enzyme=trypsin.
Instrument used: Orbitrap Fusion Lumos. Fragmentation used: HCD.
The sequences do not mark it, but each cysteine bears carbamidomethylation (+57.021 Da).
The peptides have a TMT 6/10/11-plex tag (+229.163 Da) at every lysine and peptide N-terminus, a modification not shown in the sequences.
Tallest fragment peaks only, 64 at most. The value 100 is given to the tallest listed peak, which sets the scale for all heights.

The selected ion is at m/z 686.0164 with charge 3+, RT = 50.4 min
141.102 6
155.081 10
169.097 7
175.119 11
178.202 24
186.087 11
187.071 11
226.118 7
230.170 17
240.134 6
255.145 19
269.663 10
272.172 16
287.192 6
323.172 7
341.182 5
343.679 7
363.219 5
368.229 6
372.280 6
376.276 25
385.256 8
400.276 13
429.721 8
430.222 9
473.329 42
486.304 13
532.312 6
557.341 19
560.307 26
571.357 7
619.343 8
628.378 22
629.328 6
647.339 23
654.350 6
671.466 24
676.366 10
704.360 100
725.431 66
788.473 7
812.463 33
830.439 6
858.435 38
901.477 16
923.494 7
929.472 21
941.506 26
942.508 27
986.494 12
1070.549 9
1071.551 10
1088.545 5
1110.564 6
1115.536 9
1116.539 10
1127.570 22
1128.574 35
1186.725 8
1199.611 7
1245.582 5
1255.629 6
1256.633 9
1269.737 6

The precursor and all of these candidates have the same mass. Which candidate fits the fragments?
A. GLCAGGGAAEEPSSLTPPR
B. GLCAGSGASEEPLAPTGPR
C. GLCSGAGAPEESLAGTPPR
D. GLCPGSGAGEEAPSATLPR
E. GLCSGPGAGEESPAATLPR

The answer is E. b and y ions with a match: 5 for A, 5 for B, 7 for C, 17 for D and 22 for E.

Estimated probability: 99%
Ions assigned:
ion	m/z
int. PA-CO	141.102
int. GP	155.081
int. PA	169.097
y1+	175.119
int. GAG	186.087
int. GE	187.071
int. PGA	226.118
cleaved tag	230.170
int. PAA	240.134
y2-NH3+	255.145
y2+	272.172
b1+	287.192
int. PAAT	341.182
y7++	363.219
y3-NH3+	368.229
a2+	372.280
y3+	385.256
b2+	400.276
y4+	486.304
a3+	532.312
y5+	557.341
b3+	560.307
a4+	619.343
y6+	628.378
b4-H2O+	629.328
b4+	647.339
a5+	676.366
b5+	704.360
y7+	725.431
y8+	812.463
a7+	830.439
b7+	858.435
a8+	901.477
y9-H2O+	923.494
b8+	929.472
y9+	941.506
y9+ isotope	942.508
b9+	986.494
y10+	1070.549
y10+ isotope	1071.551
b10+	1115.536
b10+ isotope	1116.539
y11+	1127.570
y13+	1255.629
y13+ isotope	1256.633